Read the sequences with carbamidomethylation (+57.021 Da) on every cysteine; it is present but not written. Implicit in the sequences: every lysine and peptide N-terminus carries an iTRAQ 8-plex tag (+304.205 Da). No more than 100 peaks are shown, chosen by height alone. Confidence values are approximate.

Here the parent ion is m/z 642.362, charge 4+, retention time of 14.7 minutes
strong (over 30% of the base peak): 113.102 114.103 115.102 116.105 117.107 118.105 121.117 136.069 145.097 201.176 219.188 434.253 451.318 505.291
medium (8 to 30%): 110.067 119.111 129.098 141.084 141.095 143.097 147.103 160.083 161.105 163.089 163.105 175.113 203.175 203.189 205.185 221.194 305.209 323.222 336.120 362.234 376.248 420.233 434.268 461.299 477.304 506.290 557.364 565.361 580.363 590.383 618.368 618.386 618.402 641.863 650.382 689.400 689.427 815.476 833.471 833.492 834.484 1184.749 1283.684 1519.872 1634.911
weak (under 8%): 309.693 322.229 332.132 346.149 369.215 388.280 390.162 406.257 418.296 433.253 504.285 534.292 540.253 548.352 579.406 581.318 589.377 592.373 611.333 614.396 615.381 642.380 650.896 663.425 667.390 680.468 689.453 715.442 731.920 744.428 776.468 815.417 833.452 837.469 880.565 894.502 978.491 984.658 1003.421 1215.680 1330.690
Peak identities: 113.102 reporter ion | 114.103 reporter ion | 115.102 reporter ion | 116.105 reporter ion | 117.107 reporter ion | 118.105 reporter ion | 119.111 reporter ion | 121.117 reporter ion | 305.209 whole tag | 336.120 internal DGY | 406.257 a1 | 434.253 b1 | 451.318 y1 | 477.304 a2 | 505.291 b2 | 506.290 b2 M+1 | 548.352 y4-H2O^2+ | 557.364 y4^2+ | 590.383 a3 | 618.368 b3 | 650.382 y6^2+ | 689.400 b4 | 731.920 y7^2+ | 833.471 b6 | 984.658 y3 | 1184.749 y5 | 1519.872 y8 | 1634.911 y9
Candidate peptides:
#1 EAIASGVDGYDAETKK [99%]
Modified residues: only the fixed ones | Theoretical neutral mass: 2565.4054 Da | Share of listed intensity explained: 47% | Measured neutral mass: 2565.419 Da | Residues the ladder does not order: S5-G6, T14-K15

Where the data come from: Sample from Arachis hypogaea. Experimental condition: run type: fraction series; material: shell; extract: high-pH reversed-phase peptide fraction; itraq channels: mixed treatment conditions. Digested with trypsin. Tandem mass spectra were obtained on TripleTOF 5600.